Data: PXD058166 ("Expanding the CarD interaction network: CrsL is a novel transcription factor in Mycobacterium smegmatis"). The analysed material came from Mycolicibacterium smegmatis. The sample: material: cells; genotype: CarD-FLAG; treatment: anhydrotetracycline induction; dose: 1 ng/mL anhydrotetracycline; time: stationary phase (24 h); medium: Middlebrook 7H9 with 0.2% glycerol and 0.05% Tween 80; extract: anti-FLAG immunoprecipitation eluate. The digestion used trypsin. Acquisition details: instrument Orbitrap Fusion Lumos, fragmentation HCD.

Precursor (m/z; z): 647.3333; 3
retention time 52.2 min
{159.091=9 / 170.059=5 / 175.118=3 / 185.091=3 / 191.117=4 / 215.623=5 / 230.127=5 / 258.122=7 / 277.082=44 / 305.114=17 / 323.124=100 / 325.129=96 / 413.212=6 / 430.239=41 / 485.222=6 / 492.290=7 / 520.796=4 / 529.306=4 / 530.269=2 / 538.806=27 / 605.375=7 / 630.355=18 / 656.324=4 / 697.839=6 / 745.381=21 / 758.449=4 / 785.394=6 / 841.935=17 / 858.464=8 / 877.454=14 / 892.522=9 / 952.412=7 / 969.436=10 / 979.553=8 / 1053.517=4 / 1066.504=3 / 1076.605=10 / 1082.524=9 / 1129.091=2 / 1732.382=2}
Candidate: WAIDRPDDILDTVPGTR
Certainty: almost certain
Elemental formula: C85H134N24O28
Calculated monoisotopic mass: 1938.9799 Da
Explained intensity: 35%
Bond coverage: 10 of 16
From protein: Tetracenomycin polyketide synthesis O-methyltransferase TcmP (MSMEG_6473, A0R698)
Position in protein: 212-228
Species: Mycolicibacterium smegmatis
Neutral mass: 1938.978 Da
Residues whose order the peaks leave open: D4-D8, P14-T16
What each peak is:
{159.091=9 [imm(W)] / 170.059=5 [?] / 175.118=3 [y1] / 185.091=3 [?] / 191.117=4 [?] / 215.623=5 [y4++] / 230.127=5 [a2] / 258.122=7 [b2] / 277.082=44 [?] / 305.114=17 [?] / 323.124=100 [?] / 325.129=96 [?] / 413.212=6 [y4-NH3] / 430.239=41 [y4] / 485.222=6 [b8++] / 492.290=7 [?] / 520.796=4 [?] / 529.306=4 [y5] / 530.269=2 [?] / 538.806=27 [?] / 605.375=7 [?] / 630.355=18 [y6] / 656.324=4 [?] / 697.839=6 [?] / 745.381=21 [y7] / 758.449=4 [?] / 785.394=6 [y14++] / 841.935=17 [y15++] / 858.464=8 [y8] / 877.454=14 [y16++] / 892.522=9 [?] / 952.412=7 [b8-NH3] / 969.436=10 [b8] / 979.553=8 [?] / 1053.517=4 [?] / 1066.504=3 [?] / 1076.605=10 [?] / 1082.524=9 [b9] / 1129.091=2 [?] / 1732.382=2 [?]}